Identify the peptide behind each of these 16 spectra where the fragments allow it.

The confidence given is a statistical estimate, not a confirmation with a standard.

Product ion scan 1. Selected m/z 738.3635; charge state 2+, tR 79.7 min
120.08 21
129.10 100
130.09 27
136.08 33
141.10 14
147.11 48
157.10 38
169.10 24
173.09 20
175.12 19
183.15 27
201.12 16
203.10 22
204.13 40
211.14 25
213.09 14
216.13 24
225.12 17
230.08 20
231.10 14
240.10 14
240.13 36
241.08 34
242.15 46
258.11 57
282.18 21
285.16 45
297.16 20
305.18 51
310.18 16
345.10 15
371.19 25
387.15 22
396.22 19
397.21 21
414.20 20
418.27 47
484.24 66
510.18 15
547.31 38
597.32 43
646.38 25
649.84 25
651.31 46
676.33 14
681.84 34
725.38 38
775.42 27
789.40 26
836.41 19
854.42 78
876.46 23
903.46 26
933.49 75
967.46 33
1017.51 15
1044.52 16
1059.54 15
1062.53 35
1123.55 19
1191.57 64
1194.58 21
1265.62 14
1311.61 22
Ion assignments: 147.11 is y1 +K; 204.13 is y2 +G; 305.18 is y3 +T; 418.27 is y4 +L; 547.31 is y5 +E; 646.38 is y6 +V; 775.42 is y7 +E; 876.46 is y8 +T; 933.49 is y9 +G; 1062.53 is y10 +E; 1191.57 is y11 +E; 157.10 is b1 +[Carbamyl]-I; 285.16 is b2 +Q; 414.20 is b3 +E; 130.09 is y1-NH3; 1044.52 is y10-H2O; 651.31 is y12-H2O^2+; 1311.61 is b12-H2O; 129.10 is a1; 203.10 is int. TE-CO; 213.09 is int. TE-H2O; 231.10 is int. TE; 240.10 is int. QE-H2O; 258.11 is int. QE; 387.15 is int. QEE
Best match: [Carbamyl]-IQEEGTEVELTGK
Reliability: 0.90
Runners-up: none close
PTMs: carbamylation on the N-terminus | Intensity explained: 48% | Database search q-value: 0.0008 | Protein: Alpha-2-macroglobulin (A2M, Q7SIH1) | Protein positions: 326-338

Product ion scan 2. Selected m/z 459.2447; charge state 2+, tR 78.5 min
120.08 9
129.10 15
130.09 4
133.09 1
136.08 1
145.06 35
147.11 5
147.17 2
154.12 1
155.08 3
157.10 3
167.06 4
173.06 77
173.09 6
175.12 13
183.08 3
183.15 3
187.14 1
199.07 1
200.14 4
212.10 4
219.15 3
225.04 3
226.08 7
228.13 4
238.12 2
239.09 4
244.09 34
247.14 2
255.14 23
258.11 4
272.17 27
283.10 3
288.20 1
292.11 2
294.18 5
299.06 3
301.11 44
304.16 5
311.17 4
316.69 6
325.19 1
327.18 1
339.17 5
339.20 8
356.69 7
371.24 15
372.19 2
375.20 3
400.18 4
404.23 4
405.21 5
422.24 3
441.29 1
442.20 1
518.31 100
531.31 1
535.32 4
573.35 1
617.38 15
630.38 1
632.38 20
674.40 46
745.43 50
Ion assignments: 175.12 is y1 +R; 272.17 is y2 +P; 371.24 is y3 +V; 518.31 is y4 +F; 617.38 is y5 +V; 674.40 is y6 +G; 745.43 is y7 +A; 173.06 is b1 +[Carbamyl]-E; 244.09 is b2 +A; 301.11 is b3 +G; 400.18 is b4 +V; 255.14 is y2-NH3; 226.08 is b2-H2O; 283.10 is b3-H2O; 145.06 is a1; 372.19 is a4; 129.10 is int. GV-CO; 157.10 is int. GV; 219.15 is int. VF-CO; 228.13 is int. AGV; 247.14 is int. VF; 304.16 is int. GVF; 375.20 is int. AGVF; 120.08 is imm F
Best match: [Carbamyl]-EAGVFVPR
Reliability: 0.90
Runners-up: none close
PTMs: carbamylation on the N-terminus | Intensity explained: 79% | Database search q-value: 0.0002 | Protein: ATP-citrate synthase (ACLY, P53396) | Protein positions: 781-788

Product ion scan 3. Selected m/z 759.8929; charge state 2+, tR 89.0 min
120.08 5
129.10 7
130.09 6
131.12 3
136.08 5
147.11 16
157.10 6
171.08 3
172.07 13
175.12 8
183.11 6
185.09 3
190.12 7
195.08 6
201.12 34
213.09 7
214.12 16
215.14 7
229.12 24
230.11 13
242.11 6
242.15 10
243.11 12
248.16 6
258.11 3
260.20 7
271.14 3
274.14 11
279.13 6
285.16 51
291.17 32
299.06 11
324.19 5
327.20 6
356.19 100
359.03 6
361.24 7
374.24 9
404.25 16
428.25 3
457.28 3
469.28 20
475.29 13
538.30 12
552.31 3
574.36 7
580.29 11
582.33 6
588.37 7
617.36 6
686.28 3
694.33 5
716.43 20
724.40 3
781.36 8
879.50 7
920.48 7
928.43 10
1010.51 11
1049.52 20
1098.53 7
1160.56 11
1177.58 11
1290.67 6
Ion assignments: 147.11 is y1 +K; 260.20 is y2 +I; 374.24 is y3 +N; 475.29 is y4 +T; 588.37 is y5 +L; 920.48 is y7 +W[Dioxidation]N; 1049.52 is y8 +E; 1177.58 is y9 +Q; 1290.67 is y10 +I; 229.12 is b2 +EV; 129.10 is y1-H2O; 130.09 is y1-NH3; 457.28 is y4-H2O; 1160.56 is y9-NH3; 580.29 is y9-H2O^2+; 324.19 is b3-H2O; 201.12 is a2
Best match: EVIQEW[Dioxidation]NLTNIK
Reliability: 0.90
Runners-up: none close
PTMs: dioxidation on W6 | Intensity explained: 27% | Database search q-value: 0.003 | Protein: Talin-1 (TLN1, Q9Y490) | Protein positions: 346-357

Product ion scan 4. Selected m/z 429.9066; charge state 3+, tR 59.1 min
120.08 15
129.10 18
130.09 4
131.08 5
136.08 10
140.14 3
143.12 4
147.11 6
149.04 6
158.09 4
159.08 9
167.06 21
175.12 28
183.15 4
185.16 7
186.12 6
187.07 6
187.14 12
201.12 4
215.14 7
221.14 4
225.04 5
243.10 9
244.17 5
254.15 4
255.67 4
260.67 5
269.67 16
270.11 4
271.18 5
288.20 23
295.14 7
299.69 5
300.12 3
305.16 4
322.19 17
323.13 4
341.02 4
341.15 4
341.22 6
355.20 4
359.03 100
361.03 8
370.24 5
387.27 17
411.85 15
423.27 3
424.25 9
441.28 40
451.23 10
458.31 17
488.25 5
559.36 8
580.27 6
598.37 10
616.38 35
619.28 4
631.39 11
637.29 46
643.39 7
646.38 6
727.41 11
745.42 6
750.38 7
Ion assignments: 175.12 is y1 +R; 322.19 is y2 +F; 451.23 is y3 +E; 580.27 is y4 +E; 637.29 is y5 +G; 750.38 is y6 +L; 271.18 is b2 +QK[Methyl]; 370.24 is b3 +V; 441.28 is b4 +A; 221.14 is b4^2+; 269.67 is b5^2+ +P; 158.09 is y1-NH3; 305.16 is y2-NH3; 619.28 is y5-H2O; 254.15 is b2-NH3; 423.27 is b4-H2O; 424.25 is b4-NH3; 260.67 is b5-H2O^2+; 120.08 is imm F
Best match: QK[Methyl]VAPLGEEFR
Reliability: 0.90
Runners-up: none close
PTMs: methylation on K2 | Intensity explained: 33% | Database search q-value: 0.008 | Protein: Apolipoprotein A-I (APOA1, P15497) | Protein positions: 140-150

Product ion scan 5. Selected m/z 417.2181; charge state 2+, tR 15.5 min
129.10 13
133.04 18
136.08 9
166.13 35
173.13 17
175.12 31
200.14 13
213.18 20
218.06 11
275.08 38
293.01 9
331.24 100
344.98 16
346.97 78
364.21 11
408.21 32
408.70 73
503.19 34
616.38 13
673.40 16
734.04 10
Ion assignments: 175.12 is y1 +R; 331.24 is y2 +K[Dimethyl]; 616.38 is y5 +GID; 673.40 is y6 +G; 218.06 is b2 +C[Carbamidomethyl]G; 275.08 is b3 +G; 503.19 is b5 +ID; 133.04 is a1; 408.21 is precursor-H2O^2+; 408.70 is precursor-NH3^2+
Best match: C[Carbamidomethyl]GGIDK[Dimethyl]R
Reliability: 0.90
Runners-up: none close
PTMs: carbamidomethylation on C1 and dimethylation on K6 | Intensity explained: 61%

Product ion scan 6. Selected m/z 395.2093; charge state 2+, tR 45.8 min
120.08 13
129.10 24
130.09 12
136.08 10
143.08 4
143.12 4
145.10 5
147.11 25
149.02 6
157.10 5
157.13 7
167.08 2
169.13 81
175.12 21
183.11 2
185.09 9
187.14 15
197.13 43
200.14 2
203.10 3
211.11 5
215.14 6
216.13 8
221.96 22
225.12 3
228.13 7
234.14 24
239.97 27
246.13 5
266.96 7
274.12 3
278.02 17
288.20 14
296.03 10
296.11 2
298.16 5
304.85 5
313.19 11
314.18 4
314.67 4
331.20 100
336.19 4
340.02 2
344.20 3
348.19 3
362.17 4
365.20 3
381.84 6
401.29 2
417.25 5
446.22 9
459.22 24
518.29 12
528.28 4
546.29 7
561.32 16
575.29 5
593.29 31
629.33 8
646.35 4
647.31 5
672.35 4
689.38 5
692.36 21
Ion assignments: 147.11 is y1 +K; 234.14 is y2 +S; 331.20 is y3 +P; 446.22 is y4 +D; 593.29 is y5 +F; 692.36 is y6 +V; 197.13 is b2 +PV; 344.20 is b3 +F; 459.22 is b4 +D; 129.10 is y1-H2O; 130.09 is y1-NH3; 216.13 is y2-H2O; 313.19 is y3-H2O; 169.13 is a2; 157.10 is int. PS-CO; 167.08 is int. PS-H2O; 185.09 is int. PS; 362.17 is int. VFD; 120.08 is imm F
Best match: PVFDPSK
Reliability: 0.99
Runners-up: none close
PTMs: none | Intensity explained: 59% | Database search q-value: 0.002 | Protein: Filamin-C (FLNC, Q14315) | Protein positions: 1151-1157

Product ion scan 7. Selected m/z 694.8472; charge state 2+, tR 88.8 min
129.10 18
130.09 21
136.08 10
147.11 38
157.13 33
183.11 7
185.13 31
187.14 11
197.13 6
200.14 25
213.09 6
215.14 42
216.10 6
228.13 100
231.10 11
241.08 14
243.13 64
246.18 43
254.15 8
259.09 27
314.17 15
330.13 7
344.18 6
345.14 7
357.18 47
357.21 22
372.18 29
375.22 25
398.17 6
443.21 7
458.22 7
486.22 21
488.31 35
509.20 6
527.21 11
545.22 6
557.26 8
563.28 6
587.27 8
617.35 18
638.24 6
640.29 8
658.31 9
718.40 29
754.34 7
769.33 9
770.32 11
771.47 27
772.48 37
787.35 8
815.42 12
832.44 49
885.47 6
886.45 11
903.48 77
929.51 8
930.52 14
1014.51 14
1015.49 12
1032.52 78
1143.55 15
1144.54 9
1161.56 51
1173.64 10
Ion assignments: 147.11 is y1 +K; 246.18 is y2 +V; 375.22 is y3 +E; 488.31 is y4 +L; 617.35 is y5 +E; 718.40 is y6 +T; 832.44 is y7 +N; 903.48 is y8 +A; 1032.52 is y9 +E; 1161.56 is y10 +E; 228.13 is b2 +[Carbamyl]-AL; 357.18 is b3 +E; 486.22 is b4 +E; 557.26 is b5 +A; 129.10 is y1-H2O; 130.09 is y1-NH3; 357.21 is y3-H2O; 815.42 is y7-NH3; 885.47 is y8-H2O; 886.45 is y8-NH3; 1014.51 is y9-H2O; 1015.49 is y9-NH3; 1143.55 is y10-H2O; 1144.54 is y10-NH3; 754.34 is b7-H2O; 200.14 is a2; 458.22 is a4; 213.09 is int. TE-H2O; 215.14 is int. LE-CO; 216.10 is int. NT; 231.10 is int. TE; 241.08 is int. EE-H2O; 243.13 is int. LE; 259.09 is int. EE; 330.13 is int. EEA; 344.18 is int. TEL; 345.14 is int. NTE; 372.18 is int. LEE; 443.21 is int. LEEA
Best match: [Carbamyl]-ALEEANTELEVK
Reliability: 0.85
Runners-up: none close
PTMs: carbamylation on the N-terminus | Intensity explained: 77% | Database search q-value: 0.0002 | Protein: Keratin, type I cytoskeletal 17 (KRT17, Q04695) | Protein positions: 104-115

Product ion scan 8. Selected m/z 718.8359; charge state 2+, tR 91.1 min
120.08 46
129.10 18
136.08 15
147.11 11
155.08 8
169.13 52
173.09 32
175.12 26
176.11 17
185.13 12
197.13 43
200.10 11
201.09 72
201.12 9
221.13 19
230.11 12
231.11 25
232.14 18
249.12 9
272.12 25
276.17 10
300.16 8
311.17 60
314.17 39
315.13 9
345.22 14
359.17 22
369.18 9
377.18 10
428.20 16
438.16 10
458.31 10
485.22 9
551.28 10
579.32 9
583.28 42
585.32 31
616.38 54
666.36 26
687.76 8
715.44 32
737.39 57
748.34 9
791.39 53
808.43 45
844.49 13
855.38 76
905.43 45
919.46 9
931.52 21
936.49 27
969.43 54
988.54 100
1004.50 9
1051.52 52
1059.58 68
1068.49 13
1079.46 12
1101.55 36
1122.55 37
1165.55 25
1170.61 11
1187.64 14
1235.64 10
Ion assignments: 175.12 is y1 +R; 855.38 is y6; 428.20 is y6^2+; 969.43 is y7 +N; 485.22 is y7^2+; 1068.49 is y8 +V; 1165.55 is y9 +P; 583.28 is y9^2+; 272.12 is b2 +[Carbamyl]-DI; 369.18 is b3 +P; 791.39 is y6-CH4SO; 905.43 is y7-CH4SO; 1004.50 is y8-CH4SO; 1101.55 is y9-CH4SO; 551.28 is y9-CH4SO^2+; 136.08 is imm Y
Best match: [Carbamyl]-DIPVNPM[Oxidation]C[Carbamidomethyl]IYR
Reliability: 0.70
Runners-up: [Carbamyl]-DIPVNP[Oxidation]MC[Carbamidomethyl]IYR, 0.05
The peaks do not settle the modification site.

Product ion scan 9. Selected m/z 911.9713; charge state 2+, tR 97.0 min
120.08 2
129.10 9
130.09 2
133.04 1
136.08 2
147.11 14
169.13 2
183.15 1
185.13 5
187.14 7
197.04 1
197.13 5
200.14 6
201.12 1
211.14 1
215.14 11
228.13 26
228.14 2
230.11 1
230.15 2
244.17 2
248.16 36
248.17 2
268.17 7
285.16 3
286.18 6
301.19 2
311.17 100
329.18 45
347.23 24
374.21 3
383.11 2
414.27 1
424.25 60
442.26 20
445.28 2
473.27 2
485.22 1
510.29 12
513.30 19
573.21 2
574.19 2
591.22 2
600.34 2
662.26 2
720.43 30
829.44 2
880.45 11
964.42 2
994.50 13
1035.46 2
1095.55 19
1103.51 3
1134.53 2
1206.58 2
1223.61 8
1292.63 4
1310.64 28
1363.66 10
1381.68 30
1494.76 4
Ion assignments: 147.11 is y1 +K; 248.16 is y2 +T; 347.23 is y3 +V; 510.29 is y4 +Y; 720.43 is y6 +PL; 880.45 is y7 +C[Carbamidomethyl]; 994.50 is y8 +N; 1095.55 is y9 +T; 1223.61 is y10 +Q; 1310.64 is y11 +S; 1381.68 is y12 +A; 1494.76 is y13 +I; 228.13 is b2 +[Carbamyl]-AI; 329.18 is b3 +T; 442.26 is b4 +I; 513.30 is b5 +A; 600.34 is b6 +S; 829.44 is b8 +QT; 1103.51 is b10 +NC[Carbamidomethyl]; 129.10 is y1-H2O; 130.09 is y1-NH3; 230.15 is y2-H2O; 1206.58 is y10-NH3; 1292.63 is y11-H2O; 1363.66 is y12-H2O; 311.17 is b3-H2O; 424.25 is b4-H2O; 200.14 is a2; 301.19 is a3; 414.27 is a4; 183.15 is int. PL-CO; 185.13 is int. IA; 187.14 is int. IT-CO; 197.13 is int. IT-H2O; 201.12 is int. VT; 211.14 is int. PL; 215.14 is int. IT; 230.11 is int. QT; 268.17 is int. TIA-H2O; 286.18 is int. TIA; 374.21 is int. PLY; 473.27 is int. PLYV; 485.22 is int. NC[Carbamidomethyl]PL; 133.04 is imm C(cam); 136.08 is imm Y
Best match: [Carbamyl]-AITIASQTNC[Carbamidomethyl]PLYVTK
Reliability: 0.85
Runners-up: none close
PTMs: carbamylation on the N-terminus and carbamidomethylation on C10 | Intensity explained: 95% | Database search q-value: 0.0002 | Protein: Dihydropyrimidinase-related protein 3 (DPYSL3, Q14195) | Protein positions: 239-254

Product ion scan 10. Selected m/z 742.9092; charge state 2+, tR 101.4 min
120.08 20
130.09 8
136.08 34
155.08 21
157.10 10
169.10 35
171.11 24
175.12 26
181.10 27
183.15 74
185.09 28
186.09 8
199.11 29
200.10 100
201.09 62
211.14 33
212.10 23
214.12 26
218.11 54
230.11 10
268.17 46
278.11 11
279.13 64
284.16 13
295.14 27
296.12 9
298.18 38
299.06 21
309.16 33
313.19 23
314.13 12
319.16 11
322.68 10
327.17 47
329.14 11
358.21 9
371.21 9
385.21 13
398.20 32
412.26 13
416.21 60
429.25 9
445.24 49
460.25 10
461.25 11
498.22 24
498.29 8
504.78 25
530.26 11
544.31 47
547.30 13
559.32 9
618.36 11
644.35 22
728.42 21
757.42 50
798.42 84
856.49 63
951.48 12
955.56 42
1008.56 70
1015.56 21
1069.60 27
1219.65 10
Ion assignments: 218.11 is y2 +QA; 319.16 is y3 +T; 416.21 is y4 +P; 530.26 is y5 +N; 185.09 is b2 +SP; 298.18 is b3 +L; 445.24 is b4 +F; 544.31 is b5 +V; 757.42 is b7 +GK[Formyl]; 856.49 is b8 +V; 955.56 is b9 +V; 1069.60 is b10 +N; 200.10 is y2-H2O; 201.09 is y2-NH3; 398.20 is y4-H2O; 157.10 is a2; 309.16 is int. PTQ-H2O; 313.19 is int. VGK[Formyl]; 327.17 is int. PTQ; 358.21 is int. PLF; 412.26 is int. VGK[Formyl]V; 460.25 is int. FVGK[Formyl]; 120.08 is imm F
Best match: SPLFVGK[Formyl]VVNPTQA
Reliability: 0.90
Runners-up: none close
PTMs: formylation on K7 | Intensity explained: 46% | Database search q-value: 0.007 | Protein: Alpha-1-antiproteinase (SERPINA1, P34955) | Protein positions: 403-416

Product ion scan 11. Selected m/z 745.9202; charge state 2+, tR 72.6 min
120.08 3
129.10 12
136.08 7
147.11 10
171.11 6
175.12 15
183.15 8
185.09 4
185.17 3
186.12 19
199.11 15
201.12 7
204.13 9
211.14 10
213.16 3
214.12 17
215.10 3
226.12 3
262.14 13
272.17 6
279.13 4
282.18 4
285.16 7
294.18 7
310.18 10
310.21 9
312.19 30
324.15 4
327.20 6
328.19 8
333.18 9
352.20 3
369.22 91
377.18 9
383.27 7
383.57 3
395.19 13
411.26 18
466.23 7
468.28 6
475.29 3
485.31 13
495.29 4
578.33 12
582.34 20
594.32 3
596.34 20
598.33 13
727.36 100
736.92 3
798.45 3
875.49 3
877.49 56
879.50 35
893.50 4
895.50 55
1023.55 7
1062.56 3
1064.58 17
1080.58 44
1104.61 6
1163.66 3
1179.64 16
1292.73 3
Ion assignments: 175.12 is y1 +R; 598.33 is y6; 798.45 is y8 +SI; 895.50 is y9 +P; 1023.55 is y10 +Q; 1080.58 is y11 +G; 1179.64 is y12 +V; 1292.73 is y13 +I; 199.11 is b2 +TP; 312.19 is b3 +I; 411.26 is b4 +V; 468.28 is b5 +G; 596.34 is b6 +Q; 893.50 is b9 +PSI; 877.49 is y9-H2O; 1062.56 is y11-H2O; 294.18 is b3-H2O; 578.33 is b6-H2O; 875.49 is b9-H2O; 171.11 is a2; 383.27 is a4; 736.92 is precursor-H2O^2+; 285.16 is int. VGQ; 310.21 is int. PIV; 495.29 is int. PIVGQ
Best match: TPIVGQPSIP[Oxidation]GGPVR
Reliability: 0.60
Runners-up: TPIVGQPSIPGGP[Oxidation]VR, 0.10
The peaks do not settle the modification site.

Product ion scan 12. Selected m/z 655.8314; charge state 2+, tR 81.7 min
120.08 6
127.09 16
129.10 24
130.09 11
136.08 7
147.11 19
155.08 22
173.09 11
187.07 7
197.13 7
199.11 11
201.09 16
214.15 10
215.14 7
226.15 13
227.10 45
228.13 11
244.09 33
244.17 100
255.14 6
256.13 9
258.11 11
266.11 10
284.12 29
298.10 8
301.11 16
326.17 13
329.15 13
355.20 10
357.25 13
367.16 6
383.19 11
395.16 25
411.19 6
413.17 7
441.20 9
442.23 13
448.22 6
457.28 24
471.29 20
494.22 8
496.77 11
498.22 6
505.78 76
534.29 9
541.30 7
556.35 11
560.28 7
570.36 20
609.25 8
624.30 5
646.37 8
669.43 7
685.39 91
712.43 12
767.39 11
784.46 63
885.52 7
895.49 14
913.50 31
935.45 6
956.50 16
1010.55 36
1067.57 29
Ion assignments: 147.11 is y1 +K; 244.17 is y2 +P; 357.25 is y3 +L; 471.29 is y4 +N; 570.36 is y5 +V; 685.39 is y6 +D; 784.46 is y7 +V; 913.50 is y8 +E; 1010.55 is y9 +P; 505.78 is y9^2+; 1067.57 is y10 +G; 534.29 is y10^2+; 244.09 is b2 +[Carbamyl]-AE; 301.11 is b3 +G; 129.10 is y1-H2O; 130.09 is y1-NH3; 226.15 is y2-H2O; 895.49 is y8-H2O; 496.77 is y9-H2O^2+; 127.09 is int. GP-CO; 155.08 is int. GP; 187.07 is int. EG; 199.11 is int. PE-CO; 227.10 is int. PE; 228.13 is int. NL; 266.11 is int. EGP-H2O; 284.12 is int. EGP; 326.17 is int. PEV; 329.15 is int. DVN; 383.19 is int. GPEV; 413.17 is int. EGPE; 441.20 is int. PEVD; 442.23 is int. DVNL
Best match: [Carbamyl]-AEGPEVDVNLPK
Reliability: 0.85
Runners-up: none close
PTMs: carbamylation on the N-terminus | Intensity explained: 74% | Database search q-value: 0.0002 | Protein: Neuroblast differentiation-associated protein AHNAK (AHNAK, Q09666)

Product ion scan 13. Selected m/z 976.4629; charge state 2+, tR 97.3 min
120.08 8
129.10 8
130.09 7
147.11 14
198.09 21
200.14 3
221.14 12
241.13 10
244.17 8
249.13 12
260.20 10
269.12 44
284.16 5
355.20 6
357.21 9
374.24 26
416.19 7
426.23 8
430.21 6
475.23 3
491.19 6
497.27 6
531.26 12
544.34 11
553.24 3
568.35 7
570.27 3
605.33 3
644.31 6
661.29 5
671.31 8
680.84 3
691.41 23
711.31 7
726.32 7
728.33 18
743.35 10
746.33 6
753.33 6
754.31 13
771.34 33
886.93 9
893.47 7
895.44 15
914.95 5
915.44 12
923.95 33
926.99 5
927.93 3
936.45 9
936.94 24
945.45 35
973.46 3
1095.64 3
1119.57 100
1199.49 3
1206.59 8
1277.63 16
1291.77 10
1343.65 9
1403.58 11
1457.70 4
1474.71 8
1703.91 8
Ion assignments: 147.11 is y1 +K; 260.20 is y2 +L; 374.24 is y3 +N; 544.34 is y5 +GI; 691.41 is y6 +F; 893.47 is y8 +SD; 1119.57 is y10 +PE; 1206.59 is y11 +S; 1277.63 is y12 +A; 430.21 is b4; 746.33 is b7 +NMA; 129.10 is y1-H2O; 130.09 is y1-NH3; 357.21 is y3-NH3; 120.08 is imm F
Best match: [Carbamidomethyl]-GPAFNMASPESDFGINLK
Reliability: 0.70
Runners-up: none close

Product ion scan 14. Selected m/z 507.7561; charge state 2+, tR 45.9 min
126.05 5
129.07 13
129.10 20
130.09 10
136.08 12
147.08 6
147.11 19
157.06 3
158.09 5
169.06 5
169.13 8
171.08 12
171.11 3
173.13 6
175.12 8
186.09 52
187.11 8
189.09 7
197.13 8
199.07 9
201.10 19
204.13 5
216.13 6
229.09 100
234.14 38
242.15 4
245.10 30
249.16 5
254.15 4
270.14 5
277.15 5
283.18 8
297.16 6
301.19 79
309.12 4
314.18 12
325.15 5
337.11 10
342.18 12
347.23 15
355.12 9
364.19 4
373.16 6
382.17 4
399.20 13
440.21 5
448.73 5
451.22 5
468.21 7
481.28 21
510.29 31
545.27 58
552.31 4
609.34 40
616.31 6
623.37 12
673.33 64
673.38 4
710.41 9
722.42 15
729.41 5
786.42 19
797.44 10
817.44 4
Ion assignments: 147.11 is y1 +K; 204.13 is y2 +G; 301.19 is y3 +P; 545.27 is y5 +PM[Oxidation]; 616.31 is y6 +A; 673.33 is y7 +G; 786.42 is y8 +I; 229.09 is b2 +[Carbamyl]-GQ; 342.18 is b3 +I; 399.20 is b4 +G; 129.10 is y1-H2O; 130.09 is y1-NH3; 187.11 is y2-NH3; 283.18 is y3-H2O; 481.28 is y5-CH4SO; 552.31 is y6-CH4SO; 609.34 is y7-CH4SO; 722.42 is y8-CH4SO; 325.15 is b3-NH3; 382.17 is b4-NH3; 201.10 is a2; 314.18 is a3; 129.07 is int. GA; 171.11 is int. IG; 242.15 is int. QI; 245.10 is int. PM[Oxidation]; 373.16 is int. GAPM[Oxidation]
Best match: [Carbamyl]-GQIGAPM[Oxidation]PGK
Reliability: 0.70
Runners-up: [Carbamyl]-GQIGAP[Oxidation]MPGK, 0.20
The peaks do not settle the modification site.
Protein: Pyruvate carboxylase, mitochondrial (PC, P11498) | Protein positions: 1110-1119

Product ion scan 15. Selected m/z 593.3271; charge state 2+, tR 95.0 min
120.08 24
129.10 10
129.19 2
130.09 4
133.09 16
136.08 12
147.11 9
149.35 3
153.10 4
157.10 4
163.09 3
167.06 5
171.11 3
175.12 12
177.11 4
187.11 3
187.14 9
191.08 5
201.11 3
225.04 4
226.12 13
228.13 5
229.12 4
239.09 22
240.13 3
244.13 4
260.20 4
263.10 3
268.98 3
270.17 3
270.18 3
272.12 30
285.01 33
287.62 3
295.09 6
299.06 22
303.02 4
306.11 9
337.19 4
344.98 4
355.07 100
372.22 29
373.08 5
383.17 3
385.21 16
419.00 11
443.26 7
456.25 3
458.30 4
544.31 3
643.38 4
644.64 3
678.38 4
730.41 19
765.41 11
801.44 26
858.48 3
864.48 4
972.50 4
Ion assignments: 147.11 is y1 +K; 372.22 is y3 +PQ; 443.26 is y4 +A; 544.31 is y5 +T; 643.38 is y6 +V; 730.41 is y7 +S; 801.44 is y8 +A; 272.12 is b2 +[Carbamyl]-DL; 385.21 is b3 +L; 456.25 is b4 +A; 129.10 is y1-H2O; 130.09 is y1-NH3; 244.13 is a2
Best match: [Carbamyl]-DLLASVTAPQK
Reliability: 0.85
Runners-up: none close
PTMs: carbamylation on the N-terminus | Intensity explained: 28% | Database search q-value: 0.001 | Protein: Pigment epithelium-derived factor (SERPINF1, Q95121) | Protein positions: 122-132

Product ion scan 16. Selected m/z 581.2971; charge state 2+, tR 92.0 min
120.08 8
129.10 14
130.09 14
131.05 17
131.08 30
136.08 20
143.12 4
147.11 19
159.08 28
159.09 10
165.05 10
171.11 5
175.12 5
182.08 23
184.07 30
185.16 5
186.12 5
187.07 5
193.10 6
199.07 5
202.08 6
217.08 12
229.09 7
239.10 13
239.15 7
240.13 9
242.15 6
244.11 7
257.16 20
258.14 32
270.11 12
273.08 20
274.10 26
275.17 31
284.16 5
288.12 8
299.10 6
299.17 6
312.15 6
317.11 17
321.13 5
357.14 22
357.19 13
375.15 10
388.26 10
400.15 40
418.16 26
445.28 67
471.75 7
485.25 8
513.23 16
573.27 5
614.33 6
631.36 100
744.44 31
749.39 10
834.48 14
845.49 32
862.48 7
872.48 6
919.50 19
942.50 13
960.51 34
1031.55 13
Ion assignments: 147.11 is y1 +K; 275.17 is y2 +Q; 388.26 is y3 +I; 445.28 is y4 +G; 631.36 is y5 +W; 744.44 is y6 +L; 845.49 is y7 +T; 960.51 is y8 +D; 1031.55 is y9 +A; 131.05 is b1 +[Carbamyl]-S; 202.08 is b2 +A; 317.11 is b3 +D; 418.16 is b4 +T; 129.10 is y1-H2O; 130.09 is y1-NH3; 257.16 is y2-H2O; 258.14 is y2-NH3; 614.33 is y5-NH3; 942.50 is y8-H2O; 471.75 is y8-H2O^2+; 184.07 is b2-H2O; 299.10 is b3-H2O; 400.15 is b4-H2O; 513.23 is b5-H2O; 143.12 is int. GI-CO; 159.08 is int. AD-CO; 171.11 is int. GI; 187.07 is int. AD; 199.07 is int. DT-H2O; 217.08 is int. DT; 242.15 is int. IQ; 244.11 is int. WG; 270.11 is int. ADT-H2O; 288.12 is int. ADT; 299.17 is int. GIQ; 357.19 is int. LWG; 485.25 is int. WGIQ; 159.09 is imm W
Best match: [Carbamyl]-SADTLWGIQK
Reliability: 0.90
Runners-up: none close
PTMs: carbamylation on the N-terminus | Intensity explained: 71% | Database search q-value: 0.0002 | Protein: L-lactate dehydrogenase A chain (LDHA, P00338) | Protein positions: 319-328

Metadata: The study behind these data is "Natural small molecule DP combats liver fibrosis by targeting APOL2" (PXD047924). Taxon: Homo sapiens. Recorded for this sample: strain: LX-2; material: hepatic stellate cells (live-cell labeling); comparison: 10 µM DP-PT probe versus no-probe control. Cleaved with trypsin. Instrument and fragmentation method: Q Exactive, HCD.